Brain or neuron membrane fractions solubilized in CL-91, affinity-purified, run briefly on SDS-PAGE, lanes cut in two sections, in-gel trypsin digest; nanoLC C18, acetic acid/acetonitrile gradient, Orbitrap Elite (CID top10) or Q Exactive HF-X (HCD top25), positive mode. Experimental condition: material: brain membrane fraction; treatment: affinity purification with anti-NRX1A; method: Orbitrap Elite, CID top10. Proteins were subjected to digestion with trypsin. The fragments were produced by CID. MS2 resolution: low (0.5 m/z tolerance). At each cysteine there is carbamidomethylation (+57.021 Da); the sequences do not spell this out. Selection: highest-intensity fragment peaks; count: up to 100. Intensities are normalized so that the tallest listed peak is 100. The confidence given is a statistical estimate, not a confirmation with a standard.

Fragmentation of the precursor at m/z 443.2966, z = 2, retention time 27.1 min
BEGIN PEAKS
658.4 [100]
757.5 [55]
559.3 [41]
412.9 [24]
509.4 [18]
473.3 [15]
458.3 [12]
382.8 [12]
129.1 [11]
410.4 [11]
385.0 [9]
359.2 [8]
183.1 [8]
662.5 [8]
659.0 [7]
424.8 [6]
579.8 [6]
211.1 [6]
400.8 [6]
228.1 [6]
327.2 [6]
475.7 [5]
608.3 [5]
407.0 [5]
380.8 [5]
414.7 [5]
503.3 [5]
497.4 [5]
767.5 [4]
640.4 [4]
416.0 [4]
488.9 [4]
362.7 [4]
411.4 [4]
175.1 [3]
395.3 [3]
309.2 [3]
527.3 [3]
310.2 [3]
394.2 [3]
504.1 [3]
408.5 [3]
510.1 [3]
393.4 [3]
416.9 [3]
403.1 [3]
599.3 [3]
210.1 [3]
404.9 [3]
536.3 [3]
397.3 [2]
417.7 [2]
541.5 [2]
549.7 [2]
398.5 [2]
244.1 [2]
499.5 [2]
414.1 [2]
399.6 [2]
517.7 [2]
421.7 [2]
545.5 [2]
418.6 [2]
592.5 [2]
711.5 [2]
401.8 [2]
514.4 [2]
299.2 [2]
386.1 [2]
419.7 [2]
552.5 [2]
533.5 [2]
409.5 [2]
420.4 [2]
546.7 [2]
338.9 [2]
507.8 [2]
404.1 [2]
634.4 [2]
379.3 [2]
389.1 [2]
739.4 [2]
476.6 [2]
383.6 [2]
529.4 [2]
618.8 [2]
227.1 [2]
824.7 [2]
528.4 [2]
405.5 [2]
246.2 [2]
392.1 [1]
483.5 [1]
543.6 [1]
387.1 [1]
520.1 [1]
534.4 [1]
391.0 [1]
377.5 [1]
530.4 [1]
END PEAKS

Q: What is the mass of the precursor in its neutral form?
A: Computed: 884.579 Da. Method: (m/z − 1.00728) × 2.

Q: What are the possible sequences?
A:
- KVVTVLAR	99%

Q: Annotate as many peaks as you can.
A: y1+ +R 175.1, y3+ +LA 359.2, y4+ +V 458.3, y5+ +T 559.3, y6+ +V 658.4, y7+ +V 757.5, b3+ +KVV 327.2, b5+ +TV 527.3, b7+ +LA 711.5, b2-H2O+ 210.1, b2-NH3+ 211.1, b3-H2O+ 309.2, b5-H2O+ 509.4, b5+ M+1 528.4

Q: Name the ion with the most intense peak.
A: The peak at m/z 658.4 comes from y6+, that is, the last 6 residues (VTVLAR), charge 1+.

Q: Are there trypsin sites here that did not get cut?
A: The number of missed sites is 1: after K1.

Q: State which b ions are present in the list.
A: b3, b5 and b7.

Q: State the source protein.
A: Dopamine beta-hydroxylase (Dbh, Q64237, Mus musculus), residues 423 to 430.